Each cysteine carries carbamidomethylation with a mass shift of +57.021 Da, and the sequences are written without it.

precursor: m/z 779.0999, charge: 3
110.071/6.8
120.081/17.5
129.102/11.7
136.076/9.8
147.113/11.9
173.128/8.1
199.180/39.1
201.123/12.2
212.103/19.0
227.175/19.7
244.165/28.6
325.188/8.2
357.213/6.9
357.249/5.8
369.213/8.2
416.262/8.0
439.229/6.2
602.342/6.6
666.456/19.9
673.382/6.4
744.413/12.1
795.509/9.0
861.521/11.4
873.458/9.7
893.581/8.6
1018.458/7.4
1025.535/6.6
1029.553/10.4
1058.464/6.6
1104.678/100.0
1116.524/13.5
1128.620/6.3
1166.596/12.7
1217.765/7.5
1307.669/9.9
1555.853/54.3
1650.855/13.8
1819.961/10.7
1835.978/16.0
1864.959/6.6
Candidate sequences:
- TVVSIPNGPSALAVK(+27.99)EAAWGLAR - 40%
Observed mass: 2334.278 Da
Peak labels: 173.128 a2, 201.123 b2, 369.213 b4-H2O, 416.262 y4, 602.342 y5, 673.382 y6, 744.413 y7, 873.458 y8, 1029.553 y9, 1128.620 y10, 1835.978 y18

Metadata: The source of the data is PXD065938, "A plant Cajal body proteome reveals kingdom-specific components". Sample from Nicotiana benthamiana. The study isolates plant Cajal bodies from Nicotiana benthamiana leaves by fluorescence-activated nuclei and particle sorting of coilin-GFP-labelled particles and profiles them by label-free proteomics against nuclear input and negative-control samples. TurboID proximity labelling with Cajal body proteins as baits, against free TurboID, complements the isolated proteome. The deposited runs are search-engine peak list partitions, each pooling spectra from all samples of one experiment. Sample details: material: leaf nuclear fractions and isolated Cajal bodies; extract: fluorescence-activated sorted nuclei and particles, crosslink reversed; method: label-free, Orbitrap Exploris 480, top20 HCD; pooled peak list. Protein digestion was performed with trypsin. Multiply charged fragments may be listed at their singly charged m/z, since the data were charge-deconvoluted.